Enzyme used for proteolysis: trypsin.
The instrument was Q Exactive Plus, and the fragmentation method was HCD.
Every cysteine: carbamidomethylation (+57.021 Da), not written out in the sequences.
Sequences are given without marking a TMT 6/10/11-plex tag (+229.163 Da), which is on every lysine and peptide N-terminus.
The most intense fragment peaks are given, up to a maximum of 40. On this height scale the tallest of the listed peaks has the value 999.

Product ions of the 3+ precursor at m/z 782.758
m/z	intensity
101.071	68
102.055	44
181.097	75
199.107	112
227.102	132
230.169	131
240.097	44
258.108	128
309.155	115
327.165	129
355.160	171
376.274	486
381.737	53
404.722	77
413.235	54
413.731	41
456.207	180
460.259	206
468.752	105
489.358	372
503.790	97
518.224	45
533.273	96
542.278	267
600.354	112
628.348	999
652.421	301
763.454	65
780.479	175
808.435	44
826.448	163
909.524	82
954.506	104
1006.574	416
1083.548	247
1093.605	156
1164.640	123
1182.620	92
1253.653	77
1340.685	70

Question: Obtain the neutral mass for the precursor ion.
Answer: Evaluating 3 × (m/z − 1.00728) gives 2345.252 Da.

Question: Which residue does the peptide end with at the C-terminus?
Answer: That is lysine (K).

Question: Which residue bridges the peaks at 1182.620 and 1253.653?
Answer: The spacing comes out at 71.033. That corresponds to alanine (A), residue mass 71.037.

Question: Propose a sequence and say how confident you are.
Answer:
- TEPAPTQEVASPEQYIK (confidence 99%)

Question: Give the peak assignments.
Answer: 101.07 (imm. Q); 102.06 (imm. E); 181.10 (internal-PT-H2O); 199.11 (internal-PT); 227.10 (internal-EP); 230.17 (cleaved tag); 240.10 (internal-QE-H2O); 258.11 (internal-QE); 309.16 (internal-PTQ-H2O); 327.17 (internal-PTQ); 355.16 (internal-PEQ); 376.27 (y1); 456.21 (internal-PTQE); 460.26 (b2); 489.36 (y2); 503.79 (y6^2+); 518.22 (internal-PEQY); 600.35 (a4); 628.35 (b4); 652.42 (y3); 763.45 (y4-NH3); 780.48 (y4); 808.44 (b6-H2O); 826.45 (b6); 909.52 (y5); 954.51 (b7); 1006.57 (y6); 1083.55 (b8); 1093.61 (y7); 1164.64 (y8); 1182.62 (b9); 1253.65 (b10); 1340.69 (b11)

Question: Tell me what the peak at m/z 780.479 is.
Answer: The m/z 780.479 peak is y4, meaning the last 4 residues (QYIK), charge 1+.

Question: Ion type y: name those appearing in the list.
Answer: y1, y2, y3, y4, y5, y6, y7 and y8.